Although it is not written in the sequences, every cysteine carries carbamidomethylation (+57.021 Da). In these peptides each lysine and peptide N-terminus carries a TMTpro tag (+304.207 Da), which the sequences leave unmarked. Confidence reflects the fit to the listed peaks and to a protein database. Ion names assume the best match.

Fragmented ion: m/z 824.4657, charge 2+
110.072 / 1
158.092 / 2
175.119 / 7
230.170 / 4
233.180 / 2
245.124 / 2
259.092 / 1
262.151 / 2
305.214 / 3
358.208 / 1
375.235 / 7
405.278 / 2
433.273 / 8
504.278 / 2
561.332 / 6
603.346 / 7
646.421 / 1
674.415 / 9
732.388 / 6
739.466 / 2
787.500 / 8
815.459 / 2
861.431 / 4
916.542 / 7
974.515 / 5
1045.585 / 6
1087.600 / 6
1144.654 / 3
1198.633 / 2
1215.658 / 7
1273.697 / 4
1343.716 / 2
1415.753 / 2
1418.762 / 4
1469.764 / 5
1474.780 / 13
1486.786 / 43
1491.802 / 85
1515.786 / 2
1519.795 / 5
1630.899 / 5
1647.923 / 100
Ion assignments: 1647.923 (p); 674.415 (b3); 433.273 (b1); 787.500 (b4); 1215.658 (y10); 175.119 (y1); 603.346 (y5); 916.542 (b5); 375.235 (y3); 561.332 (b2); 732.388 (y6); 1045.585 (b6); 1087.600 (y9); 974.515 (y8); 861.431 (y7); 1273.697 (b8); 1144.654 (b7); 305.214 (intact tag); 1198.633 (y10-17); 815.459 (p-18(2+)); 405.278 (a1); 245.124 (y2-17); 158.092 (y1-17); 262.151 (y2); 504.278 (y4); 646.421 (a3); 358.208 (y3-17)
Call: QQLIEEVELSR
P(correct): 99%
Other possibilities: none in contention
Modifications: only the fixed ones | Formula: C65[13C]7H123N17[15N]2O24 | Theoretical neutral mass: 1646.9164 Da | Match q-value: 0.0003 | Source protein: Plectin isoform X1 (LOC103048428, A0A9F3QTW4) | Location: 1437-1447 | Taxon: Python bivittatus | Residues the ladder does not order: none

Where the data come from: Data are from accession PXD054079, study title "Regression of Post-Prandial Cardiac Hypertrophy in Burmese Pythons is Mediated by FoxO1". Source organism: Python bivittatus. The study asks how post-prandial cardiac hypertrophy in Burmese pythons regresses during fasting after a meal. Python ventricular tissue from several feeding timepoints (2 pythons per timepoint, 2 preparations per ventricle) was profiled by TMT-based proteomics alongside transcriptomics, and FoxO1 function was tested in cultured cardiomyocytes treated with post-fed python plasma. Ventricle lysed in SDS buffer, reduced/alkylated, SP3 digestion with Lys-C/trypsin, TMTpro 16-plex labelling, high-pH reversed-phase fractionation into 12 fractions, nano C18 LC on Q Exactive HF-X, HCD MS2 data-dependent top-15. The sample: material: heart ventricle tissue; mixed: pooled feeding timepoints (TMT multiplex). The peptides come from proteins digested with trypsin. The mass spectrometer was Q Exactive HF-X. Fragment m/z values are singly charged equivalents where a charge could be assigned, and as recorded otherwise.